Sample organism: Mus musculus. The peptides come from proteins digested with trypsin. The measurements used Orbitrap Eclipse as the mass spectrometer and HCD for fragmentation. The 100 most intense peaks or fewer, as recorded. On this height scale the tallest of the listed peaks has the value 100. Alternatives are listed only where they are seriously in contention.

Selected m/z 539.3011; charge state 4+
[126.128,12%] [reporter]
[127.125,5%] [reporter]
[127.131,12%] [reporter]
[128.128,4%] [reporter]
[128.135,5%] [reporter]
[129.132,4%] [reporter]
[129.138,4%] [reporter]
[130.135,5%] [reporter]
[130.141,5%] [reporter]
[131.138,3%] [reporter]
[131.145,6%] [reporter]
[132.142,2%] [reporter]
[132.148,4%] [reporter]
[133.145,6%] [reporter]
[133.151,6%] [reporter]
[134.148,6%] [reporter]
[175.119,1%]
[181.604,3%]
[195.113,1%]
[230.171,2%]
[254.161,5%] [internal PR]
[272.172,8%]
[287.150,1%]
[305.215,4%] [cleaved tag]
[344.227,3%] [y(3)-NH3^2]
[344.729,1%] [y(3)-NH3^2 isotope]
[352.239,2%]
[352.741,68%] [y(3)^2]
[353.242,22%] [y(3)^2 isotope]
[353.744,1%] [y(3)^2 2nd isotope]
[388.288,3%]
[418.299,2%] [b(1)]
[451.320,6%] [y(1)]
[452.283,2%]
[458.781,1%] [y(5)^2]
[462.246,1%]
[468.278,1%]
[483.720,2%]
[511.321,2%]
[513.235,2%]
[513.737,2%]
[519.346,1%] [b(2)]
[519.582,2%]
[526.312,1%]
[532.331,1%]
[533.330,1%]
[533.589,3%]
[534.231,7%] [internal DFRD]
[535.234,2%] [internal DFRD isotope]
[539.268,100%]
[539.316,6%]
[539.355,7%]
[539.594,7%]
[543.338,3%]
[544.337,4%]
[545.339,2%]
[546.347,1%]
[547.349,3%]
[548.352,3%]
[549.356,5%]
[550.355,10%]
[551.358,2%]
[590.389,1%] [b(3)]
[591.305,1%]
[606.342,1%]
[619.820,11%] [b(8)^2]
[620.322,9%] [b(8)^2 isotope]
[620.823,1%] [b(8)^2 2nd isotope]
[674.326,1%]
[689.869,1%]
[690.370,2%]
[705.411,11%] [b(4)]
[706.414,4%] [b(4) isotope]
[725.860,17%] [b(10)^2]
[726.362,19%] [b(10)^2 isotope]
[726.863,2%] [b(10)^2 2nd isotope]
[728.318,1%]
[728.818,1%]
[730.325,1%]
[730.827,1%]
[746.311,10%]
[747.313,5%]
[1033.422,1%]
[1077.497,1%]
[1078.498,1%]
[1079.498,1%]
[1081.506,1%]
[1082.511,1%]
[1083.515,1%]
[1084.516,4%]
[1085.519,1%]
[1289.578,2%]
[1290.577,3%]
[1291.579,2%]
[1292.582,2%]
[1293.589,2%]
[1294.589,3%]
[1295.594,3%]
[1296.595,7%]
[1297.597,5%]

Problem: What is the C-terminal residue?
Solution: Lysine, written K.

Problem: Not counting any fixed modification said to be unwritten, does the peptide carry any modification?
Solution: Yes. The peptide carries the following: a TMTpro tag on the N-terminus and a TMTpro tag on K13.

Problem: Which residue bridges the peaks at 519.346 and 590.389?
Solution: For a gap of 71.043, the match is alanine (A), with residue mass 71.037.

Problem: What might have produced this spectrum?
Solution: [TMTpro]-LTADFRDDPDPRK[TMTpro] (firm)

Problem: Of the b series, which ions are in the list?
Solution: b1, b2, b3, b4, b8 and b10.

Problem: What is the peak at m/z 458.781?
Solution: At m/z 458.781: y(5)^2, corresponding to the last 5 residues (PDPRK), charge 2+.

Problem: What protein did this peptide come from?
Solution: Aspartate aminotransferase, cytoplasmic (Got1, P05201), residues 21 to 33.